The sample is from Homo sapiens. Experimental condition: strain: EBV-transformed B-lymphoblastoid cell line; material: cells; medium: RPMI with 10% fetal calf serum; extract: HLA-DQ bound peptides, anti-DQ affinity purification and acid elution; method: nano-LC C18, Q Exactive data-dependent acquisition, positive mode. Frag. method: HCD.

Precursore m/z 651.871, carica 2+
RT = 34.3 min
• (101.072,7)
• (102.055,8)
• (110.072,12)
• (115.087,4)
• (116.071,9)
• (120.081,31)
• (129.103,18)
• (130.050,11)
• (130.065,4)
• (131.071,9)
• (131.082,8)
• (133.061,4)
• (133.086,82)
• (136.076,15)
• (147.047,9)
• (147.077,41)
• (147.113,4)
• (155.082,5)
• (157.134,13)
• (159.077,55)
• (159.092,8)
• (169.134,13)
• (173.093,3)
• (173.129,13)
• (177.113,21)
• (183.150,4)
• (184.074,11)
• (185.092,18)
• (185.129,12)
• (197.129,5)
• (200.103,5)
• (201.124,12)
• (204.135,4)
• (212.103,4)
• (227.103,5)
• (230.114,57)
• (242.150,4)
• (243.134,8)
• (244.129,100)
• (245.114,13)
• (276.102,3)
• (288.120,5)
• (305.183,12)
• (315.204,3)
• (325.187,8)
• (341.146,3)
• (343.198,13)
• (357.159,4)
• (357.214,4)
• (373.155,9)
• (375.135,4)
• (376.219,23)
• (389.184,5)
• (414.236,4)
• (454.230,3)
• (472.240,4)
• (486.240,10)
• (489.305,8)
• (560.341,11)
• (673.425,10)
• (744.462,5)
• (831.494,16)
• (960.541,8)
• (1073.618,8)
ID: TGALESAIAIATGK
Estimated probability: 99%
Other contenders: nothing close
Modified residues: none
Elemental formula: C56H99N15O20
Calculated mass: 1301.7191 Da
Explained intensity: 36%
Protein's organism: Homo sapiens
Order taken from the database: T1-G2
Peak labels: {"147.113": "y(1)", "204.135": "y(2)", "305.183": "y(3)", "376.219": "y(4)", "489.305": "y(5)", "560.341": "y(6)", "673.425": "y(7)", "744.462": "y(8)", "831.494": "y(9)", "960.541": "y(10)", "1073.618": "y(11)", "159.077": "b(2)", "230.114": "b(3)", "343.198": "b(4)", "472.240": "b(5)", "129.103": "y(1)-H2O", "212.103": "b(3)-H2O", "325.187": "b(4)-H2O", "454.230": "b(5)-H2O", "131.082": "a(2)", "315.204": "a(4)", "242.150": "internal GAL", "288.120": "internal ESA", "357.214": "internal AIAT", "102.055": "Imm-E"}